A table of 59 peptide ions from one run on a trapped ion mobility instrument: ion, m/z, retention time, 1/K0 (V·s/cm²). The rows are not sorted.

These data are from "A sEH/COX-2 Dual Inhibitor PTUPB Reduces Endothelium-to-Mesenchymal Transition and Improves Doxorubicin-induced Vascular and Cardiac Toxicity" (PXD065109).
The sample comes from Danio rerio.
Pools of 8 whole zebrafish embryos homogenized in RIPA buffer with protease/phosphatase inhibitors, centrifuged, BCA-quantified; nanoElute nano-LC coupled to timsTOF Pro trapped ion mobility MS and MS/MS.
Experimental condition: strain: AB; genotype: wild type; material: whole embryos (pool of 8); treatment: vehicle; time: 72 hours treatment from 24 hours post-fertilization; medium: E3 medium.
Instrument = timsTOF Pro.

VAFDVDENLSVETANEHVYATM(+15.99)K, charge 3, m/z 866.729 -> 1/K0 1.022, RT 61.3 min
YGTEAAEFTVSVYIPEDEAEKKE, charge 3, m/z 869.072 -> 1/K0 0.992, RT 63.9 min
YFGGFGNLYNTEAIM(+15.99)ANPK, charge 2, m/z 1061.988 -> 1/K0 1.167, RT 61.6 min
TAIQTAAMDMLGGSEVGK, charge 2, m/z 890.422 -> 1/K0 1.063, RT 61.3 min
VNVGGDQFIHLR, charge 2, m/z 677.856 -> 1/K0 0.996, RT 62.8 min
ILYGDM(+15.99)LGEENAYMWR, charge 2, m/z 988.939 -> 1/K0 1.128, RT 61.9 min
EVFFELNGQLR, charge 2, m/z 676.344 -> 1/K0 0.935, RT 62.9 min
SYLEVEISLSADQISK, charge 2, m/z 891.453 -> 1/K0 1.094, RT 61.9 min
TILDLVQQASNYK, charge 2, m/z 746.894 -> 1/K0 1.007, RT 62.9 min
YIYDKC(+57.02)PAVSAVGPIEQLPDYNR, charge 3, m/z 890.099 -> 1/K0 0.941, RT 63.8 min
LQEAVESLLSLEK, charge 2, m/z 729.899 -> 1/K0 0.983, RT 63.5 min
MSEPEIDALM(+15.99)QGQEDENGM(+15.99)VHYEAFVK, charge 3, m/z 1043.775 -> 1/K0 1.022, RT 61.6 min
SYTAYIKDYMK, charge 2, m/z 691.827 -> 1/K0 0.985, RT 61.7 min
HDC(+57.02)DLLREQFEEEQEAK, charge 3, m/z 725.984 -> 1/K0 0.916, RT 62.4 min
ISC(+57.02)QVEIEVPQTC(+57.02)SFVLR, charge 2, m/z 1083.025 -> 1/K0 1.185, RT 61.6 min
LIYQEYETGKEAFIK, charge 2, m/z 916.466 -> 1/K0 1.154, RT 62.8 min
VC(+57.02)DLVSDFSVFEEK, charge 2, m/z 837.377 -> 1/K0 1.055, RT 65.1 min
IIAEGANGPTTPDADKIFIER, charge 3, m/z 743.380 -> 1/K0 0.911, RT 62.1 min
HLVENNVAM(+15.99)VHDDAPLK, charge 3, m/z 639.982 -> 1/K0 0.885, RT 63.9 min
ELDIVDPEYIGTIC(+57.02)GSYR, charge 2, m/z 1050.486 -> 1/K0 1.162, RT 62.3 min
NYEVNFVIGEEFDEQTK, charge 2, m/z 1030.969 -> 1/K0 1.131, RT 61.6 min
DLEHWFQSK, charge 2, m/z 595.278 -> 1/K0 0.888, RT 62.1 min
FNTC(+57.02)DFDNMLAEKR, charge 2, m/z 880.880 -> 1/K0 1.079, RT 62.1 min
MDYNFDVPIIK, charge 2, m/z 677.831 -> 1/K0 0.939, RT 63.6 min
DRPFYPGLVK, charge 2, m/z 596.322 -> 1/K0 0.883, RT 61.7 min
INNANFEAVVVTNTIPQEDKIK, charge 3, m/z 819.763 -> 1/K0 0.934, RT 63.7 min
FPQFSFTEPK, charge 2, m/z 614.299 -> 1/K0 0.906, RT 61.8 min
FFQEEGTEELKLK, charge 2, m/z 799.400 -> 1/K0 1.082, RT 62.0 min
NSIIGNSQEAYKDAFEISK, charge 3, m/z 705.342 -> 1/K0 0.923, RT 61.9 min
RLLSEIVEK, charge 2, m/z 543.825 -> 1/K0 0.855, RT 63.9 min
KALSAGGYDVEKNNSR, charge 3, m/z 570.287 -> 1/K0 0.837, RT 61.6 min
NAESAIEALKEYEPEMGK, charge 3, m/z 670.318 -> 1/K0 0.918, RT 64.1 min
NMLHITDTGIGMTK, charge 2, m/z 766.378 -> 1/K0 1.014, RT 63.9 min
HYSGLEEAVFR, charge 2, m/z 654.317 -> 1/K0 0.934, RT 64.0 min
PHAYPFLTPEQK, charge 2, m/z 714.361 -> 1/K0 0.952, RT 62.8 min
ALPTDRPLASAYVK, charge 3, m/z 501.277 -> 1/K0 0.817, RT 61.4 min
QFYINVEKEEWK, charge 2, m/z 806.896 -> 1/K0 1.081, RT 64.0 min
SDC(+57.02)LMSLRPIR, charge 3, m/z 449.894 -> 1/K0 0.788, RT 63.9 min
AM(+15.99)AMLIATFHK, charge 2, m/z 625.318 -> 1/K0 0.929, RT 63.9 min
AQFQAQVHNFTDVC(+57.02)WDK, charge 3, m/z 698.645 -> 1/K0 0.852, RT 62.6 min
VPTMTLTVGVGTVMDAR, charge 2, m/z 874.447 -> 1/K0 1.092, RT 64.1 min
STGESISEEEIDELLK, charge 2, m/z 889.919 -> 1/K0 1.066, RT 61.7 min
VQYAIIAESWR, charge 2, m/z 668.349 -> 1/K0 0.945, RT 61.4 min
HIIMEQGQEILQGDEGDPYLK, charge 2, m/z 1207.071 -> 1/K0 1.246, RT 63.2 min
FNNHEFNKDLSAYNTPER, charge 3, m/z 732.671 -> 1/K0 0.879, RT 63.9 min
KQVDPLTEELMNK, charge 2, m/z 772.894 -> 1/K0 1.005, RT 61.9 min
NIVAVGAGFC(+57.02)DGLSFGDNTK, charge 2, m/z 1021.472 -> 1/K0 1.139, RT 61.5 min
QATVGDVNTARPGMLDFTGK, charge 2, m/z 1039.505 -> 1/K0 1.198, RT 61.9 min
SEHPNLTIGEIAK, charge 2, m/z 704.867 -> 1/K0 0.974, RT 61.2 min
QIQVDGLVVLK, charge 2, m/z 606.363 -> 1/K0 0.927, RT 62.3 min
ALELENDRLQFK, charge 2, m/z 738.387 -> 1/K0 1.006, RT 62.6 min
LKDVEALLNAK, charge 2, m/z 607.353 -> 1/K0 0.927, RT 62.8 min
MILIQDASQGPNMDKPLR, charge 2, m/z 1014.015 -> 1/K0 1.183, RT 63.9 min
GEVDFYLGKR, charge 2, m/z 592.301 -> 1/K0 0.907, RT 61.3 min
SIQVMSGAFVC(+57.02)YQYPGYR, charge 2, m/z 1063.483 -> 1/K0 1.157, RT 61.4 min
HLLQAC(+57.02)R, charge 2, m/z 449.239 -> 1/K0 0.775, RT 24.5 min
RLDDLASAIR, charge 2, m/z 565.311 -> 1/K0 0.862, RT 61.8 min
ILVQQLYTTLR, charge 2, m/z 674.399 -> 1/K0 0.943, RT 63.7 min
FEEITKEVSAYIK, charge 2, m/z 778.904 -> 1/K0 1.061, RT 64.1 min